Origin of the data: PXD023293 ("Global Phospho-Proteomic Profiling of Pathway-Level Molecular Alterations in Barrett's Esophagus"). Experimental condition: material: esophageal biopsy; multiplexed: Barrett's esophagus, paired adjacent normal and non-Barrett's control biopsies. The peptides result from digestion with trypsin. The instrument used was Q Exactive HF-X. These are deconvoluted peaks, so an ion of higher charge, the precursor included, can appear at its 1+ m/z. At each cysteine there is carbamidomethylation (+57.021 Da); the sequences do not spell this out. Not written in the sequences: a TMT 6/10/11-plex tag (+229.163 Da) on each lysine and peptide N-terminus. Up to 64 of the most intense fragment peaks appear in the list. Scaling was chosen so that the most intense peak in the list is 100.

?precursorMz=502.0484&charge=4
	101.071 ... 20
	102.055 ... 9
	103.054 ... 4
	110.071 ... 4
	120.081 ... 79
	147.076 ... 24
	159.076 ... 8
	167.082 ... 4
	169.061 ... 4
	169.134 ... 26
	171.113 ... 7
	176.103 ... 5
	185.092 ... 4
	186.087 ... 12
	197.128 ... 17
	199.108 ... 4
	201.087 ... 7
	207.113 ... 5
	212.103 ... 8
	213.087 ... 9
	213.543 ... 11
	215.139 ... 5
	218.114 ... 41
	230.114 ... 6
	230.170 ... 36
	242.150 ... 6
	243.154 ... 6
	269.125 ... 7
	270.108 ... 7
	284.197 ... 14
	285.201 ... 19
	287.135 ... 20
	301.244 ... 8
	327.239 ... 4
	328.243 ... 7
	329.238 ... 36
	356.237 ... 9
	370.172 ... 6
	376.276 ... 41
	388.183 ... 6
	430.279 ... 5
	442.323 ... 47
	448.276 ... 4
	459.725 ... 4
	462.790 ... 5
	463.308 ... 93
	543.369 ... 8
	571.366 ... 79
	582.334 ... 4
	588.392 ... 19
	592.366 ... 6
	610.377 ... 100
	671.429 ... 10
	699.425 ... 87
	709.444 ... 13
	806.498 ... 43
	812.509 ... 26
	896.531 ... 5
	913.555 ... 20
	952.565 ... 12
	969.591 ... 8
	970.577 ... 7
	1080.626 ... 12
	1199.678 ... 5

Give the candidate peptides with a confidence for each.
VLEQLTGQTPVFSK (prob. 99%)

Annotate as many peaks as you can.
{"101.07": "imm. Q", "102.06": "imm. E", "120.08": "imm. F", "159.08": "internal TG", "169.13": "internal PV-CO", "171.11": "internal TP-CO", "186.09": "internal GQ", "197.13": "internal PV", "199.11": "internal TP", "212.10": "internal QT-H2O", "215.14": "internal LT", "230.11": "internal QT", "230.17": "cleaved tag", "242.15": "internal QL", "269.13": "internal TGQ-H2O", "287.14": "internal TGQ", "301.24": "a1+", "329.24": "b1+", "376.28": "y1+", "388.18": "internal TGQT", "442.32": "b2+", "463.31": "y2+", "543.37": "a3+", "571.37": "b3+", "592.37": "y3-H2O+", "610.38": "y3+", "671.43": "a4+", "699.43": "b4+", "709.44": "y4+", "806.50": "y5+", "812.51": "b5+", "896.53": "b6-NH3+", "913.56": "b6+", "952.57": "b7-H2O+", "970.58": "b7+", "1080.63": "b8-H2O+", "1199.68": "b9+"}